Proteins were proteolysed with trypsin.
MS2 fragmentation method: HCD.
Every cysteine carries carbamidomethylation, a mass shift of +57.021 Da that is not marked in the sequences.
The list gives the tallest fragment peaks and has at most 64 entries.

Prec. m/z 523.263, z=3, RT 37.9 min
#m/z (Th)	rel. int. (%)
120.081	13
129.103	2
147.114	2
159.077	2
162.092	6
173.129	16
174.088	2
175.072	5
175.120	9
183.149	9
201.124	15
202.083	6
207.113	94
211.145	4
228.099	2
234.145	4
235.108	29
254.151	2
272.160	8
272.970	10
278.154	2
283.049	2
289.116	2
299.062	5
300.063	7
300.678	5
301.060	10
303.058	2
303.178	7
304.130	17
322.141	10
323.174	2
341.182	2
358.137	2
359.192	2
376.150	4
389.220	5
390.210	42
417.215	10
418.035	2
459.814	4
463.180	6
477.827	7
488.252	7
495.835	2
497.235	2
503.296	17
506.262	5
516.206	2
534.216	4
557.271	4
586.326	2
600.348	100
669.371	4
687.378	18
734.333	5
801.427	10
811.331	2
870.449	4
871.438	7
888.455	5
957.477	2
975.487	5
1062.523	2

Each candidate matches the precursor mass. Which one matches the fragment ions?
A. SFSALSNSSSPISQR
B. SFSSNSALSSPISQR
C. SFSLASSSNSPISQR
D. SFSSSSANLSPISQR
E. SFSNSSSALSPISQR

Option C. Matched b and y ions: 13 for A, 9 for B, 15 for C, 9 for D and 9 for E.

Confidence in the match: 99%
Fragment ions: 175.12 (y1), 303.18 (y2), 390.21 (y3), 503.30 (y4), 600.35 (y5), 300.68 (y5²⁺), 687.38 (y6), 801.43 (y7), 888.46 (y8), 975.49 (y9), 488.25 (y9²⁺), 1062.52 (y10), 235.11 (b2), 322.14 (b3), 506.26 (b5), 669.37 (y6-H2O), 870.45 (y8-H2O), 957.48 (y9-H2O), 304.13 (b3-H2O), 417.22 (b4-H2O), 207.11 (a2), 159.08 (int AS), 173.13 (int SL-CO), 174.09 (int SN-CO), 175.07 (int SS), 183.15 (int PI-CO), 201.12 (int SL), 202.08 (int SN), 211.15 (int PI), 254.15 (int SLA-H2O), 272.16 (int SLA), 289.12 (int SSN), 359.19 (int SLAS), 376.15 (int SSSN), 120.08 (imm(F))